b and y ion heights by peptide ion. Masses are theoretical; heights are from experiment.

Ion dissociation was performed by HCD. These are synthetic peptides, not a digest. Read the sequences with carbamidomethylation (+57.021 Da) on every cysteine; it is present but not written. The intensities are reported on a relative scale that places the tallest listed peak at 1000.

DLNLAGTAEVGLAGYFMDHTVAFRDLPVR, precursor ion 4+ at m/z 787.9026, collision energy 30
229.118  248 [b2+]
343.161  470 [b3+]
456.245  118 [b4+]
484.324  165 [y4+]
527.282  50 [b5+]
655.870  268 [y11++]
713.383  46 [y12++]
722.370  140 [y19+++]
755.393  46 [y20+++]
778.904  150 [y13++]
852.438  164 [y14++]
874.776  45 [y24+++]
933.970  114 [y15++]
962.480  733 [y16++]
997.999  559 [y17++]
1054.541  161 [y18++]
1083.052  1000 [y19++]
1132.586  238 [y20++]
1197.107  142 [y21++]

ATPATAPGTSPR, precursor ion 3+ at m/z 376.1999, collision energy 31
173.092  370 [b2+]
175.119  178 [y1+]
272.172  281 [y2+]
307.666  603 [y6++]
341.182  150 [b4+]
359.204  179 [y3+]
442.230  47 [b5+]
460.251  299 [y4+]
517.273  746 [y5+]
614.326  1000 [y6+]
685.363  62 [y7+]
768.389  44 [b9+]
786.410  47 [y8+]

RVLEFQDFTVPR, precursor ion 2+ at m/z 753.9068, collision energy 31
175.119  107 [y1+]
256.177  24 [b2+]
272.172  230 [y2+]
369.261  38 [b3+]
371.240  33 [y3+]
444.732  11 [b7++]
472.288  36 [y4+]
498.303  177 [b4+]
568.790  68 [b9++]
619.356  1000 [y5+]
645.372  42 [b5+]
734.383  46 [y6+]
773.430  62 [b6+]
862.442  40 [y7+]
888.457  966 [b7+]
1009.510  192 [y8+]
1035.526  48 [b8+]
1136.573  119 [b9+]
1138.553  55 [y9+]
1235.642  255 [b10+]
1251.637  104 [y10+]
1332.695  29 [b11+]
1350.705  148 [y11+]

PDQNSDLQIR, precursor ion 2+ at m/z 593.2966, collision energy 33
175.119  467 [y1+]
213.087  680 [b2+]
288.203  286 [y2+]
341.146  437 [b3+]
416.262  328 [y3+]
455.188  115 [b4+]
487.257  76 [y8++]
529.346  722 [y4+]
542.221  33 [b5+]
644.373  367 [y5+]
657.247  94 [b6+]
731.405  702 [y6+]
770.332  42 [b7+]
845.448  890 [y7+]
973.506  612 [y8+]
1088.533  1000 [y9+]

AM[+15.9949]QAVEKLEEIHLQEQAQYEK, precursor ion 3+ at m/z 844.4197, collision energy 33
147.113  727 [y1+]
219.080  984 [b2+]
276.155  574 [y2+]
347.138  958 [b3+]
418.175  813 [b4+]
439.219  854 [y3+]
517.244  279 [b5+]
567.277  332 [y4+]
637.312  457 [y10++]
638.314  589 [y5+]
646.286  63 [b6+]
693.854  211 [y11++]
698.350  317 [b12++]
754.893  99 [b13++]
766.373  614 [y6+]
818.922  67 [b14++]
822.897  206 [y13++]
879.439  427 [y14++]
883.443  84 [b15++]
887.466  117 [b8+]
895.416  498 [y7+]
943.486  221 [y15++]
947.472  218 [b16++]
982.991  146 [b17++]
1008.008  399 [y16++]
1016.508  92 [b9+]
1023.474  839 [y8+]
1047.020  94 [b18++]
1057.542  222 [y17++]
1093.060  127 [y18++]
1136.558  1000 [y9+]
1145.551  292 [b10+]
1157.090  87 [y19++]
1258.635  206 [b11+]
1273.617  654 [y10+]
1386.701  183 [y11+]
1515.744  102 [y12+]
1644.786  140 [y13+]
1757.870  74 [y14+]

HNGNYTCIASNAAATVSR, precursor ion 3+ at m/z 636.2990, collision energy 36
175.119  1000 [y1+]
252.109  290 [b2+]
344.146  211 [b6++]
423.173  344 [b4+]
462.267  410 [y4+]
533.304  769 [y5+]
586.237  317 [b5+]
604.341  817 [y6+]
675.378  224 [y7+]
687.284  290 [b6+]
789.421  296 [y8+]
847.315  434 [b7+]
876.453  601 [y9+]
947.490  474 [y10+]
960.399  268 [b8+]